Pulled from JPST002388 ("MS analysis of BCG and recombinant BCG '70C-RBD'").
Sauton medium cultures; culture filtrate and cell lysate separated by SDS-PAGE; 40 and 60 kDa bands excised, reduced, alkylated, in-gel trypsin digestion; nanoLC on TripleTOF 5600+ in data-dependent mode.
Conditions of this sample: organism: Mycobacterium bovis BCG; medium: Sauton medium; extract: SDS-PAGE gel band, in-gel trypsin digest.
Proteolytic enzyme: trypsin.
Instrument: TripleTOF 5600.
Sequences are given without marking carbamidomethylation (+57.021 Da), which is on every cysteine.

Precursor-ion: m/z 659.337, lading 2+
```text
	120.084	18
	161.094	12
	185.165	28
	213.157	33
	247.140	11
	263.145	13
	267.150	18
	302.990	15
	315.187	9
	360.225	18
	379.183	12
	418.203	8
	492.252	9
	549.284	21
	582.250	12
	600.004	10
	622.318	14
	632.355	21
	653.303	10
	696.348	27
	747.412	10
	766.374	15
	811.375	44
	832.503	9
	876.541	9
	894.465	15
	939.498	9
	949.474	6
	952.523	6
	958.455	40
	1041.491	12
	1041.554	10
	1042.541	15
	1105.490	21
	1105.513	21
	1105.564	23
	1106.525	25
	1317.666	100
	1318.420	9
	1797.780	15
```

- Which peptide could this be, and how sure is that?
  1) IVFFDFGIM(ox)GR | high, 99%

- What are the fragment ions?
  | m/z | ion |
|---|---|
| 120.084 | imm F |
| 185.165 | a2 |
| 213.157 | b2 |
| 360.225 | b3 |
| 379.183 | y3 |
| 492.252 | y4 |
| 549.284 | y5 |
| 622.318 | b5 |
| 696.348 | y6 |
| 811.375 | y7 |
| 939.498 | b8 |
| 958.455 | y8 |
| 1105.513 | y9 |
| 1106.525 | y9 iso1 |
| 1317.666 | parent |

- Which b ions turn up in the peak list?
  b2, b3, b5 and b8.

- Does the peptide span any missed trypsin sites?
  None present.

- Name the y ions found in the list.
  y3, y4, y5, y6, y7, y8 and y9.

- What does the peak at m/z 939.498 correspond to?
  m/z 939.498 is assigned as b8, that is, the first 8 residues (IVFFDFGI), charge 1+.